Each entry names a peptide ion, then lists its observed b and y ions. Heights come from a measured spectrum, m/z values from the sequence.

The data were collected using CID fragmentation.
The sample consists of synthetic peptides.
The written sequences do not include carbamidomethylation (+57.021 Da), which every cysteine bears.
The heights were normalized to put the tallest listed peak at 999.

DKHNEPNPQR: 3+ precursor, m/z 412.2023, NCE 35
175.119 28 y1
191.098 12 b3 2+
200.619 109 y3 2+
244.129 67 b2
248.119 13 b4 2+
303.178 42 y2
306.167 389 y5 2+
312.640 138 b5 2+
361.167 109 b6 2+
381.188 88 b3
400.230 999 y3
418.188 18 b7 2+
427.709 9 y7 2+
466.715 70 b8 2+
495.231 23 b4
496.239 107 y8 2+
514.273 54 y4
530.744 26 b9 2+
611.326 173 y5
624.274 193 b5
721.326 59 b6
740.369 8 y6
835.369 21 b7
854.411 4 y7

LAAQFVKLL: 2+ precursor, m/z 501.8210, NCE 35
185.128 295 b2
245.186 375 y2
256.166 107 b3
310.213 4 y5 2+
373.281 598 y3
374.242 118 y6 2+
379.732 214 b7 2+
384.224 223 b4
409.760 335 y7 2+
436.274 587 b8 2+
445.279 203 y8 2+
472.349 366 y4
531.293 220 b5
619.418 596 y5
630.361 751 b6
747.476 225 y6
758.456 742 b7
818.513 541 y7
871.540 999 b8
889.551 74 y8

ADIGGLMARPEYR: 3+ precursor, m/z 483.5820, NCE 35
175.119 1 y1
187.071 134 b2
282.642 10 y4 2+
300.155 137 b3
338.182 29 y2
357.177 84 b4
360.693 57 y5 2+
396.212 183 y6 2+
414.198 20 b5
443.234 232 b9 2+
461.732 339 y7 2+
467.225 2 y3
518.274 135 y8 2+
527.282 39 b6
546.785 674 y9 2+
556.282 5 b11 2+
564.278 166 y4
631.837 999 y11 2+
658.323 20 b7
689.351 171 y12 2+
729.360 14 b8
791.416 1 y6
885.461 5 b9

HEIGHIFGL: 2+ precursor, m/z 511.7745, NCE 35
189.123 41 y2
267.109 164 b2
287.640 197 b5 2+
293.671 4 y5 2+
336.192 383 y3
344.182 809 b6 2+
380.193 53 b3
417.716 999 b7 2+
437.214 46 b4
443.245 1 y8 2+
446.227 890 b8 2+
449.276 83 y4
574.273 434 b5
586.335 16 y5
643.356 62 y6
687.357 877 b6
756.440 233 y7
834.426 57 b7
885.483 94 y8
891.447 17 b8